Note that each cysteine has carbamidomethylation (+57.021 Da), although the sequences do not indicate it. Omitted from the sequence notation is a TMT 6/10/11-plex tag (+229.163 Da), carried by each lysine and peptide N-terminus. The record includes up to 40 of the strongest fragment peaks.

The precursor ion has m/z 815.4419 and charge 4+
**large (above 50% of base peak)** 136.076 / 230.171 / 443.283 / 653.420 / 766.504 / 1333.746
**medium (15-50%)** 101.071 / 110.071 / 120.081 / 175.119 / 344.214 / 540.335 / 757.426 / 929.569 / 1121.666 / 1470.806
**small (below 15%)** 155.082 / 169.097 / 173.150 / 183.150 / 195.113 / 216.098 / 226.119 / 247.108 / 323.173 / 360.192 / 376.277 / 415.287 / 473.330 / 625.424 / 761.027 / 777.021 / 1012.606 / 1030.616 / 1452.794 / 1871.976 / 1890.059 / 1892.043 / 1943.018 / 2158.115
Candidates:
  NVPILYTASQACLQHPDVAAYKANR (99%)
Formula: C139[13C]8H234N38[15N]2O41S
Calculated monoisotopic mass: 3257.7385 Da
Error: -0.0 ppm
Share of listed intensity explained: 78%
Cleavages seen: 14 of 24
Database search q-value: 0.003
Protein's organism: Homo sapiens
Order taken from the database: S9-Q10, C12-Q14, P16-D17, V18-N24
Fragment matches: 101.071 -> imm Q, 110.071 -> imm H, 136.076 -> imm Y, 175.119 -> y1, 216.098 -> internal SQ, 230.171 -> intact tag, 344.214 -> b1, 415.287 -> a2, 443.283 -> b2, 540.335 -> b3, 625.424 -> a4, 653.420 -> b4, 766.504 -> b5, 929.569 -> b6, 1012.606 -> b7-18, 1030.616 -> b7, 1121.666 -> y8, 1333.746 -> y10, 1452.794 -> y11-18, 1470.806 -> y11, 1871.976 -> y14, 1943.018 -> y15, 2158.115 -> y17

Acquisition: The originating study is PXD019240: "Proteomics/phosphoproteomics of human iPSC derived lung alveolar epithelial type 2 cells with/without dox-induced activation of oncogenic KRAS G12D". The origin of the sample is Homo sapiens. Conditions of this sample: strain: iPSC line with NKX2-1 GFP and SFTPC tdTomato reporters; material: iPSC-derived alveolar epithelial type 2 cells; genotype: doxycycline-inducible KRAS G12D in AAVS1; extract: phosphopeptide enrichment; tmt mix: doxycycline vs vehicle. The peptides result from digestion with trypsin. These spectra were measured on Q Exactive HF-X. Charge deconvolution was applied to those fragments whose charge was readable.